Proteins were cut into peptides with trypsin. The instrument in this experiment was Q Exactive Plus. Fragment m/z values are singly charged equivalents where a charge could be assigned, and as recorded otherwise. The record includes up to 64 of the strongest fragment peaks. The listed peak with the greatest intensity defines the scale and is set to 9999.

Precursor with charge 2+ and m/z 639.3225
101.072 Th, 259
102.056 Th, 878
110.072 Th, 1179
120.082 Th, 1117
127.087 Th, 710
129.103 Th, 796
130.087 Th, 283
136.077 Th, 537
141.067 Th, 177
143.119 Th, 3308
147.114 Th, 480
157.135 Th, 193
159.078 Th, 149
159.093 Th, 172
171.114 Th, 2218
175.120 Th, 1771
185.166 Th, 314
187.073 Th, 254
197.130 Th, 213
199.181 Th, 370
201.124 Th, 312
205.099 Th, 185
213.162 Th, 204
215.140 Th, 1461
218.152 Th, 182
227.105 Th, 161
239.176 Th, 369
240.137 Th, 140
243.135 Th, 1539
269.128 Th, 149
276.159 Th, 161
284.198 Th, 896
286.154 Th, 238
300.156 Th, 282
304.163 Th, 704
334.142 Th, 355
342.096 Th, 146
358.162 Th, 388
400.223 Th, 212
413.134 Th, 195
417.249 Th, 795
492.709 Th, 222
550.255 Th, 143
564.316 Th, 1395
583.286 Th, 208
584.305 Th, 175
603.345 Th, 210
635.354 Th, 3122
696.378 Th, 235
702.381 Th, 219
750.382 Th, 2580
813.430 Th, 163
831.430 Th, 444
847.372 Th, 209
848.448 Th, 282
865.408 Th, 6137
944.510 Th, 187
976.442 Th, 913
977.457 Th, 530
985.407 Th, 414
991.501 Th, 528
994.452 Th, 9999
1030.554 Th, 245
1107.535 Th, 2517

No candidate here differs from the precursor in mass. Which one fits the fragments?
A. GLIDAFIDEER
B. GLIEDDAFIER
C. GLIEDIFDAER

Answer: B

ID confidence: almost certain, 99%
Interpreted peaks:
102.056 → imm. E
120.082 → imm. F
143.119 → a2+
159.078 → DA-CO internal
171.114 → b2+
175.120 → y1+
187.073 → DA internal
215.140 → IE-CO internal
243.135 → IE internal
284.198 → b3+
286.154 → y2-H2O+
304.163 → y2+
334.142 → DAF internal
358.162 → IED internal
400.223 → y3-NH3+
417.249 → y3+
564.316 → y4+
635.354 → y5+
750.382 → y6+
865.408 → y7+
976.442 → y8-H2O+
994.452 → y8+
1107.535 → y9+